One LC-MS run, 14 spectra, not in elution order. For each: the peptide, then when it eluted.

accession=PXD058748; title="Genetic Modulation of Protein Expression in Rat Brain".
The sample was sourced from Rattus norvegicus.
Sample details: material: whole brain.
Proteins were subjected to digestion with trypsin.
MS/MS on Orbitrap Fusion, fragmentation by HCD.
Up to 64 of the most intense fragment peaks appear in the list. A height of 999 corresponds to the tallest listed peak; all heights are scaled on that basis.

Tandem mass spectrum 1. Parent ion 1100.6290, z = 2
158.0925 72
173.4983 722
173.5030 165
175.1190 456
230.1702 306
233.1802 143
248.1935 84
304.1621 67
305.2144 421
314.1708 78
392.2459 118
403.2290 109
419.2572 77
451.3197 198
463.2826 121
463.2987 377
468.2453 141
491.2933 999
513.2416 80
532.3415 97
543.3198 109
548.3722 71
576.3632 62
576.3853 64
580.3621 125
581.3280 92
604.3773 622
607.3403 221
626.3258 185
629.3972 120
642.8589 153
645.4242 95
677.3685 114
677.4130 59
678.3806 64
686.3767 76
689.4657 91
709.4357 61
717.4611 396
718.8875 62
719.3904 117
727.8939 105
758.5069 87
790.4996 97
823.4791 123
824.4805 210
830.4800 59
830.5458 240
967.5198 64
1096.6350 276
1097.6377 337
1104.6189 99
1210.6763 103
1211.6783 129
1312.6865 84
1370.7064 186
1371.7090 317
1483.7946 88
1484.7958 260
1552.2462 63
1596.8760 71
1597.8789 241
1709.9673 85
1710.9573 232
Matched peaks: y1-NH3 158.0925 | y1 175.1190 | y2 304.1621 | whole tag 305.2144 | int. LAE 314.1708 | y3 403.2290 | a1 463.2987 | int. PGLAE 468.2453 | b1 491.2933 | a2 576.3853 | int. PGLAEI 581.3280 | b2 604.3773 | y5 629.3972 | a3 689.4657 | b3 717.4611 | b4 830.5458 | y10 1096.6350 | y10 isotope 1097.6377 | b6 1104.6189 | y11 1210.6763 | y11 isotope 1211.6783 | y12 1370.7064 | y13 1483.7946 | y14 1596.8760 | y15 1709.9673
Proposed peptide: [TMTpro]-WLLLC[Carbamidomethyl]NPGLAEIIVER 99%
Looks chimeric with: [TMTpro]-SALTLVMGALDNPNPILR, 2+, precursor 1100.13. Ions: b2 463.2826 | b3 576.3632 | b4 677.4130 | y6 709.4357 | b5 790.4996 | y7 823.4791
Recorded at 100.3 min

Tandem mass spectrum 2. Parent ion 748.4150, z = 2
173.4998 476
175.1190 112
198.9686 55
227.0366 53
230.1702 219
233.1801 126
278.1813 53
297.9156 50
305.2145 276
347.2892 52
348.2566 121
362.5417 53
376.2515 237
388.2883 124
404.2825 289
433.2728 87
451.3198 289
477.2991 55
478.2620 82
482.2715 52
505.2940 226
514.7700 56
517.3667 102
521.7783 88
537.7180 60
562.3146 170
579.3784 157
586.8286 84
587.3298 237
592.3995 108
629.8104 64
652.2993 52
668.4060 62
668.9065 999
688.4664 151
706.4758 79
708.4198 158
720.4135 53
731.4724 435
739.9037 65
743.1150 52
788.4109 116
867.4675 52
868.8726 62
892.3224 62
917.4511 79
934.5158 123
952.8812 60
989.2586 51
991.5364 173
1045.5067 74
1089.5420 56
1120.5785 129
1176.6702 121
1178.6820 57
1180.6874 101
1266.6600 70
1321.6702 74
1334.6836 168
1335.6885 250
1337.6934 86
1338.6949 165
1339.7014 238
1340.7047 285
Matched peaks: whole tag 305.2145 | a1 348.2566 | b1 376.2515 | y1 451.3198 | a2 477.2991 | b2 505.2940 | b3 562.3146 | y2 579.3784 | y3 708.4198 | p-NH3^2+ 739.9037 | b5 788.4109 | b6 917.4511 | y5 934.5158 | y6 991.5364 | b7 1045.5067 | y7 1120.5785
Proposed peptide: [TMTpro]-AEGPEEQK[TMTpro] 99%
Recorded at 18.7 min

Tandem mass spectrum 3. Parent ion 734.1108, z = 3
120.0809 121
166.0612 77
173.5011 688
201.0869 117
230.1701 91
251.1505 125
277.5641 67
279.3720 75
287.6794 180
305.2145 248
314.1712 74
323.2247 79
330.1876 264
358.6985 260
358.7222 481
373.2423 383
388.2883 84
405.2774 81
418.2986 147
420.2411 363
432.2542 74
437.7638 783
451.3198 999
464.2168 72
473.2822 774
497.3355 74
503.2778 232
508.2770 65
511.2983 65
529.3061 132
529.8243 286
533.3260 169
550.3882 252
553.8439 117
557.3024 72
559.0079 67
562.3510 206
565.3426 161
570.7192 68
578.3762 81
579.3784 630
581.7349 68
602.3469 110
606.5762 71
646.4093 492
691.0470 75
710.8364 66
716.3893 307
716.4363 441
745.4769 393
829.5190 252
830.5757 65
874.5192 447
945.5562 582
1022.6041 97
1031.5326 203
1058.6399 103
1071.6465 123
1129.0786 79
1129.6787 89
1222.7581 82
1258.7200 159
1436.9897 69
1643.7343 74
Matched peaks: int. EA 201.0869 | int. LH 251.1505 | whole tag 305.2145 | int. EAL 314.1712 | y3^2+ 358.7222 | b1 420.2411 | y1 451.3198 | b2 533.3260 | y2-NH3 562.3510 | y2 579.3784 | b3 646.4093 | y3 716.4363 | b4 745.4769 | y4 829.5190 | b5 874.5192 | b6 945.5562 | b7 1058.6399 | y6 1071.6465 | b8 1129.6787 | b9 1258.7200
Proposed peptide: [TMTpro]-DLLVEALAEILHQK[TMTpro] 99%
Recorded at 105.3 min

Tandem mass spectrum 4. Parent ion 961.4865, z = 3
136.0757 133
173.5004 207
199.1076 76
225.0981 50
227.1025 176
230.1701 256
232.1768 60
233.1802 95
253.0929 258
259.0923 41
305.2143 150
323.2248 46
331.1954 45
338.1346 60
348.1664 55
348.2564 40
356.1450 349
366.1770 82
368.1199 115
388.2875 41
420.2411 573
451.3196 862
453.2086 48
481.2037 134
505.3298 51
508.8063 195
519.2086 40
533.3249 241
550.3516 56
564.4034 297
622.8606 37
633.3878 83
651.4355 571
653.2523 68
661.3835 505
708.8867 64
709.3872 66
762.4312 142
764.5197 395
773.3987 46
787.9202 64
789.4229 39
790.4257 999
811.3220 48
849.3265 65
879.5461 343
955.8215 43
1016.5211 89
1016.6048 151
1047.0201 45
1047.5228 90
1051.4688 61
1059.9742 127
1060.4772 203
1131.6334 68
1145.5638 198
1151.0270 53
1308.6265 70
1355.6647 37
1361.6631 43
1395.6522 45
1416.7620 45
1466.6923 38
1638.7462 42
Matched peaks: Imm-Y 136.0757 | int. EP-CO 199.1076 | int. DH-CO 225.0981 | int. EP 227.1025 | int. DH 253.0929 | int. EE 259.0923 | whole tag 305.2143 | int. EPE-H2O 338.1346 | int. EPE 356.1450 | int. LDH 366.1770 | int. DHD 368.1199 | b1 420.2411 | y1 451.3196 | int. HDLS 453.2086 | int. DLDH 481.2037 | a2 505.3298 | y6^2+ 508.8063 | int. PEEY 519.2086 | b2 533.3249 | y2 564.4034 | y8^2+ 622.8606 | a3 633.3878 | y3 651.4355 | b3 661.3835 | y10^2+ 708.8867 | y10^2+ isotope 709.3872 | a4 762.4312 | y4 764.5197 | b4-NH3 773.3987 | y12^2+ 787.9202 | b4 790.4257 | y5 879.5461 | p-NH3^3+ 955.8215 | b6 1016.5211 | y6 1016.6048 | y16^2+ 1047.0201 | y16^2+ isotope 1047.5228 | b16-NH3^2+ 1051.4688 | b16^2+ 1059.9742 | b16^2+ isotope 1060.4772 | y7 1131.6334 | b7 1145.5638 | b18-H2O^2+ 1151.0270 | b8 1308.6265 | b9 1395.6522 | y10 1416.7620 | b10 1466.6923 | b12 1638.7462
Proposed peptide: [TMTpro]-DLQEPEEYSAGDLDHDLSIK[TMTpro] 99%
Recorded at 77.1 min

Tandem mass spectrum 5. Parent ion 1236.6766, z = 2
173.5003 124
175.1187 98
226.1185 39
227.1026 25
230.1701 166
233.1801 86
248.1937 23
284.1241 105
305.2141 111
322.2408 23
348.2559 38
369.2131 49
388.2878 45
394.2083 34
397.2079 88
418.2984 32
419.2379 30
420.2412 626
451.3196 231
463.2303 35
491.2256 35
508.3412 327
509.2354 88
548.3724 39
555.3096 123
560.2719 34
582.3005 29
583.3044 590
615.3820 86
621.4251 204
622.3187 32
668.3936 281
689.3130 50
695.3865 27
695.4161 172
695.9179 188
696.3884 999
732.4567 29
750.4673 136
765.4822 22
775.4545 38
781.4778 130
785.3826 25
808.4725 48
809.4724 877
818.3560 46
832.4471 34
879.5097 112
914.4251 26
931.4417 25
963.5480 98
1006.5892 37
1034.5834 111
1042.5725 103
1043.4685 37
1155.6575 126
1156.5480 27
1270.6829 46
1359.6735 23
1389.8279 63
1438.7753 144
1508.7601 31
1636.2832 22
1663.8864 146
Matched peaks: int. PGA 226.1185 | int. PAD 284.1241 | whole tag 305.2141 | int. PGAPA 394.2083 | int. PADL 397.2079 | b1 420.2412 | y1 451.3196 | y2 508.3412 | int. PGAPAD 509.2354 | a2 555.3096 | int. PADLY 560.2719 | b2 583.3044 | y3 621.4251 | a3 668.3936 | int. PADLYE 689.3130 | b3 696.3884 | y4-H2O 732.4567 | y4 750.4673 | a4 781.4778 | b4 809.4724 | y13^2+ 832.4471 | y5 879.5097 | b6 963.5480 | a7 1006.5892 | b7 1034.5834 | y6 1042.5725 | y7 1155.6575 | y8 1270.6829 | y10 1438.7753 | y13 1663.8864
Proposed peptide: [TMTpro]-DYLLPGAPADLYEELGK[TMTpro] 99%
Recorded at 94.9 min

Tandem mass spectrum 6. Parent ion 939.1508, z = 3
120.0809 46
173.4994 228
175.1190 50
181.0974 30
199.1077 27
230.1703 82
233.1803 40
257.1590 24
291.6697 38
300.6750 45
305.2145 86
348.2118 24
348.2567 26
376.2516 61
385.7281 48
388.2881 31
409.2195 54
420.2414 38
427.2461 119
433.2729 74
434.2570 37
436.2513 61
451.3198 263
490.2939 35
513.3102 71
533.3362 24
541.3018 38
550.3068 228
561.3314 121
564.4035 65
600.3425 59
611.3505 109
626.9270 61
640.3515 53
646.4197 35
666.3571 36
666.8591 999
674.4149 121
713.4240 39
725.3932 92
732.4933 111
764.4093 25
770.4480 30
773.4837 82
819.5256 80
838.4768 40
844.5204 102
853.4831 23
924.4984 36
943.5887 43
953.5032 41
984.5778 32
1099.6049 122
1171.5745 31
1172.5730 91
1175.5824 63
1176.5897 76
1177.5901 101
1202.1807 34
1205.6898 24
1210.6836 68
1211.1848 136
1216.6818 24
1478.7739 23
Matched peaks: Imm-F 120.0809 | b2^2+ 257.1590 | b3-H2O^2+ 291.6697 | b3^2+ 300.6750 | whole tag 305.2145 | b4-H2O^2+ 348.2118 | a1 348.2567 | b1 376.2516 | b5^2+ 385.7281 | b6-H2O^2+ 427.2461 | b6^2+ 436.2513 | y1 451.3198 | b2 513.3102 | b8-H2O^2+ 541.3018 | b8^2+ 550.3068 | b3 600.3425 | y2 611.3505 | b10-H2O^2+ 640.3515 | b4 713.4240 | y3 725.3932 | b12-H2O^2+ 764.4093 | b5 770.4480 | y4 838.4768 | b6-H2O 853.4831 | y5 953.5032 | b7 984.5778 | b8 1099.6049
Proposed peptide: [TMTpro]-AHSLGTLDPTFTSTEDLNC[Carbamidomethyl]K[TMTpro] 99%
Recorded at 68.8 min

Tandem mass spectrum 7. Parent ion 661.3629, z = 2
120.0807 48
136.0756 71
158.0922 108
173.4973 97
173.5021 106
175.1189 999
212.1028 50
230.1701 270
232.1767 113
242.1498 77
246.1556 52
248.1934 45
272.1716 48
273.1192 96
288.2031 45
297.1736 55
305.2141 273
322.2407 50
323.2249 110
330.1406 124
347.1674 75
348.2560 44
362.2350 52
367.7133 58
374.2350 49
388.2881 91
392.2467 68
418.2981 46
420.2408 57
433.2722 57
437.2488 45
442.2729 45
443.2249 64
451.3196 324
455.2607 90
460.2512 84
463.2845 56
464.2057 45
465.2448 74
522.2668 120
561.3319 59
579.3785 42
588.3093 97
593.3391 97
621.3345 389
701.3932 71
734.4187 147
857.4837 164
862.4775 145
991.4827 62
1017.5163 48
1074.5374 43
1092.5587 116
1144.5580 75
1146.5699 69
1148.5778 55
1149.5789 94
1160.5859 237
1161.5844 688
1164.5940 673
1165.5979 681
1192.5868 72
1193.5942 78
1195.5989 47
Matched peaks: y1-NH3 158.0922 | y1 175.1189 | y2-NH3 273.1192 | whole tag 305.2141 | y3-NH3 330.1406 | y3 347.1674 | y8-H2O^2+ 420.2408 | a1 437.2488 | y4-NH3 443.2249 | y4 460.2512 | b1 465.2448 | b2 522.2668 | y5 588.3093 | a3 593.3391 | b3 621.3345 | y6 701.3932 | b4 734.4187 | y8 857.4837 | b5 862.4775
Proposed peptide: [TMTpro]-C[Carbamidomethyl]GVLQIGDR 99%
Recorded at 42.5 min

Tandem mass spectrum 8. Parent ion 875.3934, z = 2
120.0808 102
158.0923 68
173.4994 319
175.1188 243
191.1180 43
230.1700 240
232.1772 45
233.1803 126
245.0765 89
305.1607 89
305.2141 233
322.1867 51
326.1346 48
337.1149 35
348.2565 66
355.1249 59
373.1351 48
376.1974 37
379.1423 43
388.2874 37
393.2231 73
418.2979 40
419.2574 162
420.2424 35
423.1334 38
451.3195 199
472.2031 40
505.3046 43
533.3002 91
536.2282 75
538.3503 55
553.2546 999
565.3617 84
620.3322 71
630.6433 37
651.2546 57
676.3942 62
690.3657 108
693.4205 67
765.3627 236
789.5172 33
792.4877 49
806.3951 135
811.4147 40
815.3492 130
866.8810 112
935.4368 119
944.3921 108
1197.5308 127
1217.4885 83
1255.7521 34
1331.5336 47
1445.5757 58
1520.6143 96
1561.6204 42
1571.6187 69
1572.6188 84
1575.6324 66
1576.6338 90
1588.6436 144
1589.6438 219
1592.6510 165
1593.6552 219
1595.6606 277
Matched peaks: Imm-F 120.0808 | y1-NH3 158.0923 | y1 175.1188 | y2-NH3 305.1607 | whole tag 305.2141 | y2 322.1867 | y3-NH3 376.1974 | int. C[Carbamidomethyl]AF 379.1423 | y3 393.2231 | b1 419.2574 | int. FDC[Carbamidomethyl] 423.1334 | a2 505.3046 | b2 533.3002 | y4-NH3 536.2282 | y4 553.2546 | b3 620.3322 | y5-NH3 651.2546 | b5 806.3951 | y6 815.3492 | p-NH3^2+ 866.8810 | b6 935.4368 | y7 944.3921 | b8 1197.5308 | y10 1217.4885 | y11 1331.5336
Proposed peptide: [TMTpro]-NNSGEEFDC[Carbamidomethyl]AFR 99%
Recorded at 41.6 min

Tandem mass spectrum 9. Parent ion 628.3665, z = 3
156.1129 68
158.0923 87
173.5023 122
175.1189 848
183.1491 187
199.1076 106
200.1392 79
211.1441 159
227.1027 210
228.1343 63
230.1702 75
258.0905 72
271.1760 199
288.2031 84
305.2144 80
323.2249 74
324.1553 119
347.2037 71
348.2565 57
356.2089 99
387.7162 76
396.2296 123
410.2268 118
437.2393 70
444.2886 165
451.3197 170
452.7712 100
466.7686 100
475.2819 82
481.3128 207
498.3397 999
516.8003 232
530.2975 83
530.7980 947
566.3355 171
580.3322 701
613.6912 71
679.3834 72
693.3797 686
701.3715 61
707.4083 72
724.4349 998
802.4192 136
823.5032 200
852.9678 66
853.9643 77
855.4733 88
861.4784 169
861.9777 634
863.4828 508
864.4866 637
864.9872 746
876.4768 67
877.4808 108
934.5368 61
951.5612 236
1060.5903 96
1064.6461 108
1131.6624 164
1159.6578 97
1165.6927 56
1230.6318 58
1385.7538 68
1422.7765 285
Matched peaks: y1-NH3 158.0923 | y1 175.1189 | int. PI-CO 183.1491 | int. PE-CO 199.1076 | int. QV-CO 200.1392 | int. PI 211.1441 | int. PE 227.1027 | int. QV 228.1343 | int. PC[Carbamidomethyl] 258.0905 | y2-NH3 271.1760 | y2 288.2031 | whole tag 305.2144 | int. PEP 324.1553 | b4^2+ 410.2268 | int. PEPI 437.2393 | b5^2+ 466.7686 | y4-NH3 481.3128 | y4 498.3397 | b6^2+ 530.7980 | b7^2+ 580.3322 | b9^2+ 693.3797 | b3-NH3 701.3715 | y6-NH3 707.4083 | y6 724.4349 | b4-NH3 802.4192 | y7 823.5032 | y8-NH3 934.5368 | y8 951.5612 | b6 1060.5903 | y9 1064.6461 | a7 1131.6624 | b7 1159.6578 | y10 1165.6927 | b9 1385.7538 | y12 1422.7765
Proposed peptide: [TMTpro]-RPC[Carbamidomethyl]TIQVPEPILR 99%
Recorded at 61.4 min

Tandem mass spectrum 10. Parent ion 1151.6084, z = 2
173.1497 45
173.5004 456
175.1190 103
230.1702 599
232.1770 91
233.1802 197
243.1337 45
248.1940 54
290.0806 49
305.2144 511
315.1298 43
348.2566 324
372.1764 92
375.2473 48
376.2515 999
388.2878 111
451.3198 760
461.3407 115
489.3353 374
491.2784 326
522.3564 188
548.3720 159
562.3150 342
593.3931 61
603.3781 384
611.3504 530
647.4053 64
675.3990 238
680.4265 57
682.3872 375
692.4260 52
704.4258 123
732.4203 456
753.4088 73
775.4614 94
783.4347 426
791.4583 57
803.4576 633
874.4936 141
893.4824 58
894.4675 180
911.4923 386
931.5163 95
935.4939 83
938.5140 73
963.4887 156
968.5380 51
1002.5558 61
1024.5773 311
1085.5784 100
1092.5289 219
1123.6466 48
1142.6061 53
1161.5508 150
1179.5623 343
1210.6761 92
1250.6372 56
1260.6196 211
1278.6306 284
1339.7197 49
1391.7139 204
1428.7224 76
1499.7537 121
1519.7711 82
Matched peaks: int. C[Carbamidomethyl]E 290.0806 | whole tag 305.2144 | int. NEA 315.1298 | a1 348.2566 | b1 376.2515 | y1 451.3198 | a2 461.3407 | b2 489.3353 | b3 603.3781 | y2 611.3504 | y3 682.3872 | a4 704.4258 | b4 732.4203 | a5 775.4614 | y4 783.4347 | b5 803.4576 | y5-H2O 893.4824 | y5-NH3 894.4675 | y5 911.4923 | a6 935.4939 | b6 963.4887 | y6 1024.5773 | b7 1092.5289 | y7 1123.6466 | p-H2O^2+ 1142.6061 | b8-H2O 1161.5508 | b8 1179.5623 | y8 1210.6761 | a9 1250.6372 | b9-H2O 1260.6196 | b9 1278.6306 | y9 1339.7197 | b10 1391.7139 | y10 1499.7537 | b11 1519.7711
Proposed peptide: [TMTpro]-ALNEAC[Carbamidomethyl]ESVIQTAC[Carbamidomethyl]K[TMTpro] 99%
Recorded at 68.8 min

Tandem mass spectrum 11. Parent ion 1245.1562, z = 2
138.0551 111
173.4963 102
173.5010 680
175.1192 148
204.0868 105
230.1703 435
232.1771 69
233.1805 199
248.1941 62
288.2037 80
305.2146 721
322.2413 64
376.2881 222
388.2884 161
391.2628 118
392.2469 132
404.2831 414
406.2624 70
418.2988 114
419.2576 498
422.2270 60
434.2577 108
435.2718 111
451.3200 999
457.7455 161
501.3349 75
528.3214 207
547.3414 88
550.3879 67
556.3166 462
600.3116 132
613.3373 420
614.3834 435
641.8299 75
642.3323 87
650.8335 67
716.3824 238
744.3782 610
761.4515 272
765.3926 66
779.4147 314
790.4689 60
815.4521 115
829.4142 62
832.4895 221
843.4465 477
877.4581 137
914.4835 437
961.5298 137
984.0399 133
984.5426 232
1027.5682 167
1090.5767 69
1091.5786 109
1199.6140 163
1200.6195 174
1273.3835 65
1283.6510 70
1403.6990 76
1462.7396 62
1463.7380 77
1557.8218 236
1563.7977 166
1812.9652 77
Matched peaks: whole tag 305.2146 | a1 391.2628 | b1 419.2576 | y1 451.3200 | a2 528.3214 | b2 556.3166 | b9^2+ 600.3116 | b3 613.3373 | y2 614.3834 | b10-H2O^2+ 641.8299 | b10-H2O^2+ isotope 642.3323 | b10^2+ 650.8335 | a4 716.3824 | b4 744.3782 | y3 761.4515 | y11-H2O^2+ 779.4147 | a5 815.4521 | b13^2+ 829.4142 | y4 832.4895 | b5 843.4465 | b6 914.4835 | y5 961.5298 | b7 1027.5682 | y6 1090.5767 | b9 1199.6140 | b9 isotope 1200.6195 | y10 1462.7396 | y10 isotope 1463.7380 | y11-H2O 1557.8218
Proposed peptide: [TMTpro]-NHGMVALGDTVEEAFYK[TMTpro] 99%
Recorded at 89.9 min

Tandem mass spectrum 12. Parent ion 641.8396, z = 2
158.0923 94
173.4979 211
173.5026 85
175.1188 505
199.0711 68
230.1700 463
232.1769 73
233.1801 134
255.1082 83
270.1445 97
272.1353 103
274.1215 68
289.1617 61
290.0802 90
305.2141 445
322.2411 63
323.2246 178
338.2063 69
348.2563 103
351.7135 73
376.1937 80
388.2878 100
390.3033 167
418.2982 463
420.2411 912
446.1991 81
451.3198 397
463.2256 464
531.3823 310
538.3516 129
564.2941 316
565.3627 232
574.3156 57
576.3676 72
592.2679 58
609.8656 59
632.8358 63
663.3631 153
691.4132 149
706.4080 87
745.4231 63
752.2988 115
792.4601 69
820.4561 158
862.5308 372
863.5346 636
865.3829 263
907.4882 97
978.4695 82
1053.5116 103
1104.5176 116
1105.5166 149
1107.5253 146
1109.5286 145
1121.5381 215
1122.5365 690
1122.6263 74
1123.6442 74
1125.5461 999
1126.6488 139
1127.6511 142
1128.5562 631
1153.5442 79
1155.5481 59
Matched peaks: y1-NH3 158.0923 | y1 175.1188 | y2-NH3 272.1353 | y2 289.1617 | whole tag 305.2141 | y3 376.1937 | a1 390.3033 | b1 418.2982 | y4-NH3 446.1991 | y4 463.2256 | b2 531.3823 | y5 592.2679 | p-H2O^2+ 632.8358 | b3 691.4132 | y6 752.2988 | a4 792.4601 | b4 820.4561 | y7 865.3829 | b5 907.4882
Proposed peptide: [TMTpro]-LLC[Carbamidomethyl]ESSNR 99%
Recorded at 28.6 min

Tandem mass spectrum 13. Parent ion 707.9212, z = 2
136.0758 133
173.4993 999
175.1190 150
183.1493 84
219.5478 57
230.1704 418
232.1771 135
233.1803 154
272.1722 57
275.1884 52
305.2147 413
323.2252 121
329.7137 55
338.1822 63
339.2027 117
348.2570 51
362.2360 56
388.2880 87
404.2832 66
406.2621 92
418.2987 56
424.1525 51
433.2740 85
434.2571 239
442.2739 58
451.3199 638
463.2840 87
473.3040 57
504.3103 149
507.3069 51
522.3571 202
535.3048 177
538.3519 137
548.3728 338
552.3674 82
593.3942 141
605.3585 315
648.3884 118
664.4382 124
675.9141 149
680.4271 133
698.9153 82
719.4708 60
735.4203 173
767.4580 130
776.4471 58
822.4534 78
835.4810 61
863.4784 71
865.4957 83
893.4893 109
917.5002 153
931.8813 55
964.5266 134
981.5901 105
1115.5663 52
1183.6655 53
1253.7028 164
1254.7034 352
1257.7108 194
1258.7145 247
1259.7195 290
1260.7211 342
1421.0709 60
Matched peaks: whole tag 305.2147 | a1 406.2621 | b1 434.2571 | y1 451.3199 | a2 507.3069 | y2 522.3571 | b2 535.3048 | y3 593.3942 | b3 648.3884 | y4 680.4271 | p-H2O^2+ 698.9153 | b4 735.4203 | y5 767.4580 | b5 822.4534 | a6 865.4957 | b6 893.4893 | b7 964.5266 | y7 981.5901
Proposed peptide: [TMTpro]-ETLSSAAK[TMTpro] 99%
Recorded at 28.1 min

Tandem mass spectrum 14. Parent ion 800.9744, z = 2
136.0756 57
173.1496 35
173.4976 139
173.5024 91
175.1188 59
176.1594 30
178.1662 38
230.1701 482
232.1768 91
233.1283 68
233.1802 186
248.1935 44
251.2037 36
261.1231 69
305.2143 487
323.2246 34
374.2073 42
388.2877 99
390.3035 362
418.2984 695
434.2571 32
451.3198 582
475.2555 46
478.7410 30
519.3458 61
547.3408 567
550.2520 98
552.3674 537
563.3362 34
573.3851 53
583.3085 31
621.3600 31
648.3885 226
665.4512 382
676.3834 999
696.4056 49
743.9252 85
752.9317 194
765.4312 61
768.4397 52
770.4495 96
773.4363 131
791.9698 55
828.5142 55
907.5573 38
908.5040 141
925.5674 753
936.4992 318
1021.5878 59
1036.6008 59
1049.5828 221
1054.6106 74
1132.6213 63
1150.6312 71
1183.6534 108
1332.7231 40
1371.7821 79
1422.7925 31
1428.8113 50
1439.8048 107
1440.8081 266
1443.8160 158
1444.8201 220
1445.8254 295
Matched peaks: Imm-Y 136.0756 | int. PY-CO 233.1283 | int. PY 261.1231 | whole tag 305.2143 | int. PYL 374.2073 | a1 390.3035 | b1 418.2984 | y1 451.3198 | int. PYLT 475.2555 | a2 519.3458 | b2 547.3408 | y2 552.3674 | a3 648.3885 | y3 665.4512 | b3 676.3834 | b4 773.4363 | p-H2O^2+ 791.9698 | y4 828.5142 | y5-H2O 907.5573 | a5 908.5040 | y5 925.5674 | b5 936.4992 | a6 1021.5878 | y6-H2O 1036.6008 | b6 1049.5828 | y6 1054.6106 | b7-H2O 1132.6213 | b7 1150.6312 | y7 1183.6534
Proposed peptide: [TMTpro]-LEEPYLTK[TMTpro] 99%
Recorded at 62.1 min